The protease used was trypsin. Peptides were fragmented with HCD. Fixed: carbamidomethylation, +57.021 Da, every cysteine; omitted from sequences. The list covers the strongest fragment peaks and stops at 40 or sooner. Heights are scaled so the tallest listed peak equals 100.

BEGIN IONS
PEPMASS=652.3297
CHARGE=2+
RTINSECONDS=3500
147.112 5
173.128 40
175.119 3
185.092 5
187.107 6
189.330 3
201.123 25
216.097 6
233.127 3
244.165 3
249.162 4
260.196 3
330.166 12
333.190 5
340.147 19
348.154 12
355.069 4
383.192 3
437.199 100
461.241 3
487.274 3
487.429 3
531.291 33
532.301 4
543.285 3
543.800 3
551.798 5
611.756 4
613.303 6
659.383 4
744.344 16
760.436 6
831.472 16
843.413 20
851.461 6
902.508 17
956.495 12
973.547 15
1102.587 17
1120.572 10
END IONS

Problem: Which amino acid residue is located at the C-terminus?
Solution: R, arginine.

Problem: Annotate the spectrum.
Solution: 175.119 y1, 185.092 b2, 348.154 b3, 461.241 b4, 613.303 y5, 744.344 y6, 843.413 y7, 956.495 y8

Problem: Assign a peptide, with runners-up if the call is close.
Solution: SPYIVMTHAER (almost certain, 99%)
Probably co-isolated: SLEAAATKPTWK, charge 2, m/z 651.86; its peaks: 147.112 y1, 201.123 b2, 330.166 b3, 333.190 y2, 531.291 y4, 659.383 y5, 760.436 y6, 831.472 y7, 902.508 y8, 973.547 y9, 1102.587 y10